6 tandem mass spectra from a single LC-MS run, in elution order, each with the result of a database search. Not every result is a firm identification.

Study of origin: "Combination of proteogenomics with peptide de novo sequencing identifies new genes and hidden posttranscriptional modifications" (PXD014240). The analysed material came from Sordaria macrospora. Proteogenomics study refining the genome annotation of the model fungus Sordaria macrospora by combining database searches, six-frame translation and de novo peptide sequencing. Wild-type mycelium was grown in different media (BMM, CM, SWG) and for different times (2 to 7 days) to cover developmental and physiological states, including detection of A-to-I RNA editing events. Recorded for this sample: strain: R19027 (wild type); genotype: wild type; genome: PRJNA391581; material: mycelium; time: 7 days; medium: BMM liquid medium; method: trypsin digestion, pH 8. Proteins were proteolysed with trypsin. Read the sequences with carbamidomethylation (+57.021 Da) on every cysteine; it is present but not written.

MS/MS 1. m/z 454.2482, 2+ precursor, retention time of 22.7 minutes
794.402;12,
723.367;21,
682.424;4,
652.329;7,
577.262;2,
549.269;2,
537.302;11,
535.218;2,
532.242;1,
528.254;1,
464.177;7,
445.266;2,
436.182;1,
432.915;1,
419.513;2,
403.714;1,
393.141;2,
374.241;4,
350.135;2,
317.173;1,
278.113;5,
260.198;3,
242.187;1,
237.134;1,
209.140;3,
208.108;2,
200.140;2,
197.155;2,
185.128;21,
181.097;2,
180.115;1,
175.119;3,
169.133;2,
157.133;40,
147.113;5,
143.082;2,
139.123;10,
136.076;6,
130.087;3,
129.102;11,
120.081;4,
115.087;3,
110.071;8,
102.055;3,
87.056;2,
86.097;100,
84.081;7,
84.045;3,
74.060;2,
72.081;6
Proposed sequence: LAADYNIK
Estimated probability: 0.99
Formula: C41H66N10O13 | Error: +0.8 ppm | Cleavages seen: 7 of 7 | Source protein: Valine--tRNA ligase, mitochondrial (SMACR_05409, A0A8S8ZMW2) | Species: Sordaria macrospora
Annotated peaks: 84.08 -> imm. K-NH3, 86.10 -> imm. L/I, 87.06 -> imm. N, 115.09 -> AA-CO internal, 129.10 -> y1-H2O, 130.09 -> y1-NH3, 136.08 -> imm. Y, 143.08 -> AA internal, 147.11 -> y1, 157.13 -> a2, 185.13 -> b2, 242.19 -> y2-H2O, 260.20 -> y2, 278.11 -> YN internal, 350.14 -> ADY internal, 374.24 -> y3, 393.14 -> DYN internal, 464.18 -> ADYN internal, 537.30 -> y4, 652.33 -> y5, 723.37 -> y6, 794.40 -> y7

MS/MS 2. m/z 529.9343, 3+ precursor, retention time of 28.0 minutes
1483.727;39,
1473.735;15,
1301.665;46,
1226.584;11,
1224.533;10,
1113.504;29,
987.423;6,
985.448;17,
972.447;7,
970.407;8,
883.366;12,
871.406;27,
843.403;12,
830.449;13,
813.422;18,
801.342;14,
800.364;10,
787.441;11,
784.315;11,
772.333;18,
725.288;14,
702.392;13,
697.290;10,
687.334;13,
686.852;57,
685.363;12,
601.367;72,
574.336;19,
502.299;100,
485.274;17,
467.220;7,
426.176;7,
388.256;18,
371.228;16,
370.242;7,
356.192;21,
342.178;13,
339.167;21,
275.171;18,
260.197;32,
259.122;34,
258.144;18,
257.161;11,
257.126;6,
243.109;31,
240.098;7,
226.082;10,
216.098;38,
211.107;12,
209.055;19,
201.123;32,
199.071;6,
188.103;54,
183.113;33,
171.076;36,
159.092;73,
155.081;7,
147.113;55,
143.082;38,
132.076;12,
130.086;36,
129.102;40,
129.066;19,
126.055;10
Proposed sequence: NTAERDNWVNQLK
Estimated probability: 0.99
Formula: C67H106N22O23 | Error: +0.6 ppm | Cleavages seen: 9 of 12 | Source protein: PH domain-containing protein (SMACR_00211, A0A8S9A1B3) | Species: Sordaria macrospora
Annotated peaks: 129.10 -> y1-H2O, 130.09 -> y1-NH3, 147.11 -> y1, 159.09 -> imm. W, 188.10 -> a2, 199.07 -> b2-NH3, 216.10 -> b2, 243.11 -> NQ internal, 260.20 -> y2, 342.18 -> VNQ internal, 356.19 -> NQL internal, 370.24 -> y3-H2O, 371.23 -> y3-NH3, 388.26 -> y3, 485.27 -> y4-NH3, 502.30 -> y4, 601.37 -> y5, 686.85 -> y11 2+, 784.32 -> b7-NH3, 787.44 -> y6, 801.34 -> b7, 970.41 -> b8-NH3, 987.42 -> b8, 1301.67 -> y10, 1473.74 -> y12

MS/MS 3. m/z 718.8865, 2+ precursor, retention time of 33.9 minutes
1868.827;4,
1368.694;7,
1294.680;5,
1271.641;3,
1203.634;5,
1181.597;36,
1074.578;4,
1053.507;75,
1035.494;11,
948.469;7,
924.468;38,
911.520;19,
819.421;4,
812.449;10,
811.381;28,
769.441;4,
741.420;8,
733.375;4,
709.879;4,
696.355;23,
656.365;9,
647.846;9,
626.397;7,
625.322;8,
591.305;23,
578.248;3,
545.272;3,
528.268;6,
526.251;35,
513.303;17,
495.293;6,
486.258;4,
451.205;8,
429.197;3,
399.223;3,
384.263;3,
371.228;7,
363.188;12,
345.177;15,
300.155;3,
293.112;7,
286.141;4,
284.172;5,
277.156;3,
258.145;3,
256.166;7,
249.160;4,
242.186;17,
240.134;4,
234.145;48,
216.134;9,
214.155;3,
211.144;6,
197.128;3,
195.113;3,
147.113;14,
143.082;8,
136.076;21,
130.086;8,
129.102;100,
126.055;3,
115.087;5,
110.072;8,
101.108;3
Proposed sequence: AAIKELDAVYESK
Estimated probability: 0.99
Formula: C64H105N15O22 | Error: +1.8 ppm | Cleavages seen: 11 of 12 | Source protein: Large ribosomal subunit protein uL4 C-terminal domain-containing protein (SMACR_02606, A0A8S9A057) | Species: Sordaria macrospora
Annotated peaks: 101.11 -> imm. K, 115.09 -> a2, 129.10 -> y1-H2O, 130.09 -> y1-NH3, 136.08 -> imm. Y, 143.08 -> b2, 147.11 -> y1, 216.13 -> y2-H2O, 234.15 -> y2, 240.13 -> KE-H2O internal, 242.19 -> IK internal, 256.17 -> b3, 258.15 -> KE internal, 286.14 -> DAV internal, 293.11 -> YE internal, 300.16 -> LDA internal, 345.18 -> y3-H2O, 363.19 -> y3, 371.23 -> IKE internal, 384.26 -> b4, 399.22 -> LDAV internal, 429.20 -> ELDA internal, 486.26 -> KELD internal, 495.29 -> b5-H2O, 513.30 -> b5, 526.25 -> y4, 591.31 -> y10 2+, 625.32 -> y5, 626.40 -> b6, 647.85 -> y11 2+, 696.36 -> y6, 709.88 -> prec-H2O 2+, 741.42 -> b7, 811.38 -> y7, 812.45 -> b8, 911.52 -> b9, 924.47 -> y8, 1035.49 -> y9-H2O, 1053.51 -> y9, 1074.58 -> b10, 1181.60 -> y10, 1203.63 -> b11, 1294.68 -> y11

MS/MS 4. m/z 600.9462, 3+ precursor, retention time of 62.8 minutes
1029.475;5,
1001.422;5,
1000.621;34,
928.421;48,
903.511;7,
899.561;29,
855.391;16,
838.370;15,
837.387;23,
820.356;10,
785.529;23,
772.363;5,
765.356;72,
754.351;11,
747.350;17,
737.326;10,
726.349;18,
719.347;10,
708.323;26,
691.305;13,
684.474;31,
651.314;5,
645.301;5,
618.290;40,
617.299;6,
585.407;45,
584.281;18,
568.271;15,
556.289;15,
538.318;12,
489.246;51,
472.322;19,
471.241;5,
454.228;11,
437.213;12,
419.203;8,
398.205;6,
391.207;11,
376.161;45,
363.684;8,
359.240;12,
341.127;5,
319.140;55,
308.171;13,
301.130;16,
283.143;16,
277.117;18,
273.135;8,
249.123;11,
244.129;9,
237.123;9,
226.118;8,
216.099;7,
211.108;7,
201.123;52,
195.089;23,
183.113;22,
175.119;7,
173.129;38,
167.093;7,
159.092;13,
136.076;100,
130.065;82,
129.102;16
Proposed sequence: EVDKNWTYFELGHY
Estimated probability: 0.99
Formula: C85H113N19O25 | Error: +0.7 ppm | Cleavages seen: 7 of 13 | Source protein: AMP-dependent synthetase/ligase domain-containing protein (SMACR_01764, A0A8S9A0U6) | Species: Sordaria macrospora
Annotated peaks: 136.08 -> imm. Y, 159.09 -> imm. W, 167.09 -> GH-CO internal, 195.09 -> GH internal, 201.12 -> a2, 211.11 -> b2-H2O, 244.13 -> DK internal, 249.12 -> FE-CO internal, 277.12 -> FE internal, 301.13 -> y2-H2O, 308.17 -> LGH internal, 319.14 -> y2, 376.16 -> y3, 437.21 -> b7 2+, 454.23 -> b4-H2O, 489.25 -> y4, 568.27 -> b5-H2O, 618.29 -> y5, 747.35 -> y6-H2O, 754.35 -> b6-H2O, 765.36 -> y6, 772.36 -> b6, 855.39 -> b7-H2O, 928.42 -> y7, 1029.48 -> y8

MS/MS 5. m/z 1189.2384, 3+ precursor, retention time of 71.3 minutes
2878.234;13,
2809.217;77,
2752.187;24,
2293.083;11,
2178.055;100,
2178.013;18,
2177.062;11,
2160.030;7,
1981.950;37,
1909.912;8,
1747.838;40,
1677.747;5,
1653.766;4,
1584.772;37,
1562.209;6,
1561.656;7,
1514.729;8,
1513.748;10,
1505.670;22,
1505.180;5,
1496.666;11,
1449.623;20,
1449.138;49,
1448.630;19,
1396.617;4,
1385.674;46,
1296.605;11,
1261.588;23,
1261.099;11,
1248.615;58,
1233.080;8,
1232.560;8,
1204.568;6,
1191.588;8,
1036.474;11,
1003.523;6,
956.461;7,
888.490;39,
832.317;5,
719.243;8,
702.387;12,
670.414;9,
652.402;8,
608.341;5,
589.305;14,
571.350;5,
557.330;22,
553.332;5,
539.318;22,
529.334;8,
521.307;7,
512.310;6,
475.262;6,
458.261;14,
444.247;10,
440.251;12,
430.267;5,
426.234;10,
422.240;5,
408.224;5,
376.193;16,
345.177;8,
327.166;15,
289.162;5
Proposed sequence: VLSGSLLSGCAGGNDPVAYYAQHGTSDSVLNVSGGR
Estimated probability: 0.99
Formula: C150H237N45O54S | Error: +0.9 ppm | Cleavages seen: 23 of 35 | Source protein: feruloyl esterase (SMACR_04544, A0A8S8ZPB0) | Species: Sordaria macrospora
Annotated peaks: 289.16 -> y3, 345.18 -> LSGS internal, 376.19 -> y4, 426.23 -> b5-H2O, 444.25 -> b5, 475.26 -> y5, 529.33 -> a6, 539.32 -> b6-H2O, 557.33 -> b6, 589.31 -> y6, 652.40 -> b7-H2O, 670.41 -> b7, 702.39 -> y7, 888.49 -> y9, 1003.52 -> y10, 1191.59 -> y12, 1232.56 -> y24 2+, 1248.62 -> y13, 1261.10 -> y25 2+, 1296.61 -> y26 2+, 1385.67 -> y14, 1396.62 -> y28-NH3 2+, 1448.63 -> y29 2+, 1449.14 -> y29 2+ isotope, 1496.67 -> y30-NH3 2+, 1505.18 -> y30 2+, 1513.75 -> y15, 1584.77 -> b17, 1747.84 -> y17, 1981.95 -> b20, 2160.03 -> y21-H2O, 2178.06 -> y21, 2293.08 -> y22, 2809.22 -> y28, 2878.23 -> y29-H2O

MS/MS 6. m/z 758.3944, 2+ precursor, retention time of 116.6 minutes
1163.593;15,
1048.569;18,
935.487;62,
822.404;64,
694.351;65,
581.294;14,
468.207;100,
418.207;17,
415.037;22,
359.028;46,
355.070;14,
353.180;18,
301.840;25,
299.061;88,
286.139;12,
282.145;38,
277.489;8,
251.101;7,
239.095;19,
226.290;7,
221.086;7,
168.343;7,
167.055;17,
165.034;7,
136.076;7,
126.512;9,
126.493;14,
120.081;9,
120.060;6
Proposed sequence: [-18.0106]-EAVADLLQYLENR
Estimated probability: 0.75
Annotated peaks: 136.08 -> imm. Y, 282.15 -> b3, 286.14 -> VAD internal, 353.18 -> b4, 418.21 -> y3, 468.21 -> b5, 581.29 -> b6, 694.35 -> y5, 822.40 -> y6, 935.49 -> y7, 1048.57 -> y8, 1163.59 -> y9